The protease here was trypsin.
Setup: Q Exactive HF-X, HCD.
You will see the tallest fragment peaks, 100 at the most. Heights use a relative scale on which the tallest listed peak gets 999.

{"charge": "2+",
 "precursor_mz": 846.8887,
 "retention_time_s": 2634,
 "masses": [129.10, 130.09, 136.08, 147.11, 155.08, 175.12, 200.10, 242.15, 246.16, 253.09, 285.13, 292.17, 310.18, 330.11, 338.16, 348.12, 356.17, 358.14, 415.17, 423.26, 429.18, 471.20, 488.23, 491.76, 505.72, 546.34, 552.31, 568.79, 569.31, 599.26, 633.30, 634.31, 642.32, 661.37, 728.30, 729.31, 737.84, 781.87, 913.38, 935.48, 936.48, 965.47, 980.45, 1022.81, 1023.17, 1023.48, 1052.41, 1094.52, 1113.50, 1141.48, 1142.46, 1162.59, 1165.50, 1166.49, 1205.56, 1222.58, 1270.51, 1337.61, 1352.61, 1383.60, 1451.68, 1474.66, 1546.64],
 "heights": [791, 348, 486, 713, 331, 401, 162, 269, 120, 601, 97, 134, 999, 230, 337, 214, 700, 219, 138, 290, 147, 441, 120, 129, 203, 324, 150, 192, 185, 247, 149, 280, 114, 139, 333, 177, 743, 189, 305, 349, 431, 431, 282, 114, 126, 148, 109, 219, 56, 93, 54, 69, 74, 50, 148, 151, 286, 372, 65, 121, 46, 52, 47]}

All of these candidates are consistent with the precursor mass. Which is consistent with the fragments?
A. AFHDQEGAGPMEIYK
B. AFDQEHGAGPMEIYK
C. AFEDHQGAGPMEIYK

A, i.e. AFHDQEGAGPMEIYK.

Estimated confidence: confident, 99%
Fragment ions:
m/z 129.10: y1-18
m/z 130.09: y1-17
m/z 136.08: imm Y
m/z 147.11: y1
m/z 155.08: internal GP
m/z 253.09: internal HD
m/z 285.13: internal FH
m/z 292.17: y2-18
m/z 310.18: y2
m/z 338.16: b3-18
m/z 356.17: b3
m/z 358.14: internal PME
m/z 415.17: internal GPME
m/z 423.26: y3
m/z 471.20: b4
m/z 505.72: b10^2
m/z 552.31: y4
m/z 599.26: b5
m/z 728.30: b6
m/z 729.31: y13-17^2
m/z 737.84: y13^2
m/z 913.38: b9
m/z 965.47: y9
m/z 1094.52: y10
m/z 1141.48: b11
m/z 1205.56: y11-17
m/z 1222.58: y11
m/z 1270.51: b12
m/z 1337.61: y12
m/z 1383.60: b13
m/z 1474.66: y13